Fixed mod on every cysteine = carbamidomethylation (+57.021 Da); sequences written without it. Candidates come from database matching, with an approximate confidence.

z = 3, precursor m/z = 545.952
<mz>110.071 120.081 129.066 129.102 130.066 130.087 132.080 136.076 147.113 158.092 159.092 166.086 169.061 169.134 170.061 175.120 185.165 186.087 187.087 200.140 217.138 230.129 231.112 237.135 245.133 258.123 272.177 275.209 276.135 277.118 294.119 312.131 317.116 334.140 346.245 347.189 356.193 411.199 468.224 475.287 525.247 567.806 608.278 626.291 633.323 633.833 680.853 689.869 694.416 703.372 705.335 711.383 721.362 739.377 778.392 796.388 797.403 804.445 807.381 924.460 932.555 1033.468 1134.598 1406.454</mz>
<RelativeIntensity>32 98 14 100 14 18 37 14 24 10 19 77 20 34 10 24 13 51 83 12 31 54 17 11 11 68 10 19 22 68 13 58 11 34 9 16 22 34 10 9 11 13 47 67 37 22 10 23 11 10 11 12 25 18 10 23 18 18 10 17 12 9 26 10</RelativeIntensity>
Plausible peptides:
- AWLMSDKTDLEAKK | confident, 99%
Calculated mass: 1634.8338 Da | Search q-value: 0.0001 | Precursor neutral mass: 1634.834 Da | Stretches of unproven order: A1-W2, S5-K7, T8-L10
Fragment ions: 129.102 [y1-H2O], 258.123 [b2], 230.129 [a2], 633.323 [y11²⁺], 1134.598 [y10], 147.113 [y1], 689.869 [y12²⁺], 275.209 [y2], 159.092 [imm(W)], 804.445 [y7], 130.087 [y1-NH3], 567.806 [y10²⁺], 680.853 [y12-H2O²⁺], 475.287 [y4], 346.245 [y3]

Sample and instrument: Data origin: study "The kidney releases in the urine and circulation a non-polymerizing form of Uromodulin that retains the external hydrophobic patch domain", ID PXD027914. The sample analysed here came from Homo sapiens. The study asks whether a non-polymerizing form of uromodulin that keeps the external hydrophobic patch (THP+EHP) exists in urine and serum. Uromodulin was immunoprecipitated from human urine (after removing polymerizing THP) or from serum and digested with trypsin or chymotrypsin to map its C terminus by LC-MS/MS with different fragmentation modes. Conditions of this sample: material: urine; method: Orbitrap Exploris 480, FAIMS 3 compensation voltages, 180 min gradient. Protein cleavage by trypsin. Precursor fragmentation: HCD.